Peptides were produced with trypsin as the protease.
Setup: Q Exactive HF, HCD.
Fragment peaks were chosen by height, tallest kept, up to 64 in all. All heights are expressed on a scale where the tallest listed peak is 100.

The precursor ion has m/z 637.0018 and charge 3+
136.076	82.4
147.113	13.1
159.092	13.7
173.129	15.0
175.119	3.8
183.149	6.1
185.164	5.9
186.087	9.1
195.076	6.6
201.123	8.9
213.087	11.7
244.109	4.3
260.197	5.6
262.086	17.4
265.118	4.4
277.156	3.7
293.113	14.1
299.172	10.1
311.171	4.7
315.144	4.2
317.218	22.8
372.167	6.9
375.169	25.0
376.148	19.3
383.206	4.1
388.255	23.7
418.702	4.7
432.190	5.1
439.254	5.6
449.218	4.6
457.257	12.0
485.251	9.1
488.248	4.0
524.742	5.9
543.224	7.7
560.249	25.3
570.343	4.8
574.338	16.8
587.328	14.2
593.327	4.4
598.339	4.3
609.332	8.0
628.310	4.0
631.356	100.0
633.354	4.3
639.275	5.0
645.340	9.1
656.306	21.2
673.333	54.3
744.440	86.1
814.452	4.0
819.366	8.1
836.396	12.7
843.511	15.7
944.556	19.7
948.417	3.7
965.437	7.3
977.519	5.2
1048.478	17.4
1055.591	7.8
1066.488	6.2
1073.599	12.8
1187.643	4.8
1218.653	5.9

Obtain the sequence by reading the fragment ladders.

For the precursor at m/z 637.0018 in charge state 3+, the neutral mass is 1907.984 Da.

y ions in order from the C-terminus, measured from water plus a proton (19.018):
y1 147.113: +128.095 = K
y2 260.197: +113.084 = L/I
y3 317.218: +57.021 = G
y4 388.255: +71.037 = A
y5 574.338: +186.083 = W
y6 631.356: +57.018 = G
y7 744.440: +113.084 = L/I
y8 843.511: +99.071 = V
y9 944.556: +101.045 = T
y10 1073.599: +129.043 = E
Step from the final y ion to the whole peptide (MH+): 835.39 = a stretch of undetermined residues

For the b series, read from the N-terminus and start from a proton (1.007):
b2 262.086: +261.079 = maybe M(+15.99) + N; order not shown
b3 375.169: +113.083 = L/I
b4 432.190: +57.021 = G
b5 560.249: +128.059 = Q
b6 673.333: +113.084 = L/I
b7 836.396: +163.063 = Y
b8 965.437: +129.041 = E
b9 1066.488: +101.051 = T

What the steps support is {261.079}LGQLYETVLGWAGLK; they leave the rest open. L = Leu or Ile.

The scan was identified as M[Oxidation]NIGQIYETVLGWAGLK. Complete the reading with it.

The gap of 261.079 is M[Oxidation]N, calculated 261.078.
The whole peptide comes to 1907.982 Da, against 1907.984 measured.

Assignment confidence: 99%
Explained peaks:
136.08: imm(Y)
147.11: y1
159.09: imm(W)
173.13: int TV-CO
186.09: int GQ
201.12: int TV
244.11: int GW
260.20: y2
262.09: b2
265.12: int YE-CO
277.16: int IY
293.11: int YE
299.17: int IGQ
311.17: b3-CH4SO
315.14: int GWA
317.22: y3
372.17: int GWAG
375.17: b3
388.26: y4
432.19: b4
543.22: b5-NH3
560.25: b5
574.34: y5
609.33: b6-CH4SO
631.36: y6
645.34: a6
656.31: b6-NH3
673.33: b6
744.44: y7
819.37: b7-NH3
836.40: b7
843.51: y8
944.56: y9
948.42: b8-NH3
965.44: b8
1048.48: b9-H2O
1055.59: y10-H2O
1066.49: b9
1073.60: y10
1218.65: y11-H2O